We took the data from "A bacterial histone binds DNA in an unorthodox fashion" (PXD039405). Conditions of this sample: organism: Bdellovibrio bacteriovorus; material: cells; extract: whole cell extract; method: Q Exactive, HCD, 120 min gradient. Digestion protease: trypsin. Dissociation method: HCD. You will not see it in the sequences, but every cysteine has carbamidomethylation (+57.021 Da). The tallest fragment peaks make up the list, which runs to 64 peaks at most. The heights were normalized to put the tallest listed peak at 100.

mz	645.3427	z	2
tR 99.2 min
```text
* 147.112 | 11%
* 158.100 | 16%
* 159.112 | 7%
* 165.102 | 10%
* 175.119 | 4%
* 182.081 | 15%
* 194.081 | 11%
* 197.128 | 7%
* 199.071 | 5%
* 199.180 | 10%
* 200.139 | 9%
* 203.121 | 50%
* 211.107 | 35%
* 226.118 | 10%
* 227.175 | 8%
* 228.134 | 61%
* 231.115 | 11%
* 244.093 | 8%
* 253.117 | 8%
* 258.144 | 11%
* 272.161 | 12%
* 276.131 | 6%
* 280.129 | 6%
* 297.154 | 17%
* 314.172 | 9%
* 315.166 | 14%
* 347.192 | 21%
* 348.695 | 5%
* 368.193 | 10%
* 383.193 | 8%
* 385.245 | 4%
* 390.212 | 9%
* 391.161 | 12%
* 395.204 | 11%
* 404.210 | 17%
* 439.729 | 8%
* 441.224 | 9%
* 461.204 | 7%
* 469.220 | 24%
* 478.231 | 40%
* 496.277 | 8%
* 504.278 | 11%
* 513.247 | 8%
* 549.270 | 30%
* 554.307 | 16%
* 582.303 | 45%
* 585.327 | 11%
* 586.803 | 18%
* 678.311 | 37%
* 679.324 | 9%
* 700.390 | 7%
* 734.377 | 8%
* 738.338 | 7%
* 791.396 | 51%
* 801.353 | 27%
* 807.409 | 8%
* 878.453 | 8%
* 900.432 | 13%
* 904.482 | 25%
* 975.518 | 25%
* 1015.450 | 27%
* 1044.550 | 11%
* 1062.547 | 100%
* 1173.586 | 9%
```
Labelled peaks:
147.112,y1
347.192,y3
478.231,y4
549.270,y5
678.311,y6
791.396,y7
904.482,y8
975.518,y9
1062.547,y10
228.134,b2
315.166,b3
258.144,y2-H2O
461.204,y4-NH3
1173.586,y11-NH3
586.803,y11-H2O^2
211.107,b2-NH3
297.154,b3-H2O
368.193,b4-H2O
200.139,a2
199.180,internal LL-CO
227.175,internal LL
272.161,internal SAL
314.172,internal LEA
385.245,internal SALL
Proposed peptides:
- VQSALLEAMAEK, probability 0.99
Modified residues: none | Chemical formula: C55H96N14O19S | Calculated mass: 1288.6697 Da | Precursor mass error: +0.9 ppm | Intensity explained: 53% | Bond coverage: 9 of 11 | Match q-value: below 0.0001 | Order not fixed by the main ion series: V1-Q2, A10-E11